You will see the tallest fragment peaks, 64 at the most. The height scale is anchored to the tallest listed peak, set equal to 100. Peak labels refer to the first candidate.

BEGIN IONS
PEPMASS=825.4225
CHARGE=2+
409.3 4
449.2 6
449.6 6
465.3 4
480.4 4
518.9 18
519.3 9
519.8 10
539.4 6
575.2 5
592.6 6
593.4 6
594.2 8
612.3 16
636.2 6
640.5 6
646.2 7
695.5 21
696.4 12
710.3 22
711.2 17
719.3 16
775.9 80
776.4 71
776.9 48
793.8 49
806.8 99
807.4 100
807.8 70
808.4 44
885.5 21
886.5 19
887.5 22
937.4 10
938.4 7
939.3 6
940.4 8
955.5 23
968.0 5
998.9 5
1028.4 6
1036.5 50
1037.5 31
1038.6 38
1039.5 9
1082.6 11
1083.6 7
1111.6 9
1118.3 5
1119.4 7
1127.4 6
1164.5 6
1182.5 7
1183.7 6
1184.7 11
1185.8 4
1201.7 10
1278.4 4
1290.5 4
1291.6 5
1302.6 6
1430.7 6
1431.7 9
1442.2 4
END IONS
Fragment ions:
| m/z | ion |
|---|---|
| 449.2 | y(4) |
| 612.3 | y(5) |
| 955.5 | y(8) |
| 1111.6 | y(10) |
| 1182.5 | y(11) |
| 539.4 | b(5) |
| 695.5 | b(7) |
| 1038.6 | b(10) |
| 1201.7 | b(11) |
| 1302.6 | b(12) |
| 1430.7 | b(13) |
| 937.4 | y(8)-H2O |
| 1164.5 | y(11)-H2O |
| 1184.7 | b(11)-NH3 |
| 696.4 | b(7) isotope |
| 1039.5 | b(10) isotope |
| 1185.8 | b(11)-NH3 isotope |
Ranked matches: {"LLQLAGVEDVYTQSN": "confident, 99%"}
Modifications: none; Bonds covered: 7 of 14; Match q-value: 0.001; Residues whose order the peaks leave open: L1-L4, G6-V7, E8-V10, S14-N15

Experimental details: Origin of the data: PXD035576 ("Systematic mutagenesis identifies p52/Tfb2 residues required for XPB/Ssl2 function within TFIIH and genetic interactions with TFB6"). The sample was taken from Saccharomyces cerevisiae. Sample details: material: Rad3-protein A immunoprecipitate (TFIIH) from whole-cell extract; medium: CSM minus leucine; extract: IgG pull-down, TEV elution, trypsin digest. The protein sample was treated with trypsin for digestion. The spectra were recorded on Orbitrap Eclipse. Expect fragment mass errors of up to 0.5 m/z.